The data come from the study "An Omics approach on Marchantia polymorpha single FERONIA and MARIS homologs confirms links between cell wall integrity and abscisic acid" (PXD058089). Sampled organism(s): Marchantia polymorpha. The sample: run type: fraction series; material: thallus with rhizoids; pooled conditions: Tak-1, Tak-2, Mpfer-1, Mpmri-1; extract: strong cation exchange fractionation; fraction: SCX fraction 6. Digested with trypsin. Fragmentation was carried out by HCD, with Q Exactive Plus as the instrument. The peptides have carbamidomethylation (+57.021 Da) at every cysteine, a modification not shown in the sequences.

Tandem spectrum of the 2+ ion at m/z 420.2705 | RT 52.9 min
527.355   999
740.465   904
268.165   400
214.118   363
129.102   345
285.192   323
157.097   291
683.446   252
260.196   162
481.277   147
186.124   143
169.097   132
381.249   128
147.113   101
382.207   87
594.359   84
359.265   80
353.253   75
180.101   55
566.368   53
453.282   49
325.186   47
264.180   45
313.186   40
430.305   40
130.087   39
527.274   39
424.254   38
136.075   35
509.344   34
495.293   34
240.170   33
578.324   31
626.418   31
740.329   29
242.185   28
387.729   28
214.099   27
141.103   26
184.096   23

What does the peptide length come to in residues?
Number of residues: 9.

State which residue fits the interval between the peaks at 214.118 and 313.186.
The gap amounts to 99.068; the matching residue is valine (V) at residue mass 99.068.

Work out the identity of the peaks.
147.113: y_1 +K, 260.196: y_2 +L, 359.265: y_3 +V, 430.305: y_4 +A, 527.355: y_5 +P, 264.180: y_5++, 626.418: y_6 +V, 683.446: y_7 +G, 740.465: y_8 +G, 157.097: b_2 +VG, 214.118: b_3 +G, 313.186: b_4 +V, 481.277: b_6 +PA, 130.087: y_1-NH3, 242.185: y_2-H2O, 129.102: a_2, 186.124: a_3, 285.192: a_4, 453.282: a_6, 141.103: int. PA-CO, 169.097: int. PA, 268.165: int. VPA, 325.186: int. GVPA, 381.249: int. PAVL

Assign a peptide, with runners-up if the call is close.
#1 VGGVPAVLK: very strong

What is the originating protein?
dihydroxy-acid dehydratase (AXG93_2482s1050, A0A176VD05), residues 512 to 520; number of other genes with the same peptide: 1.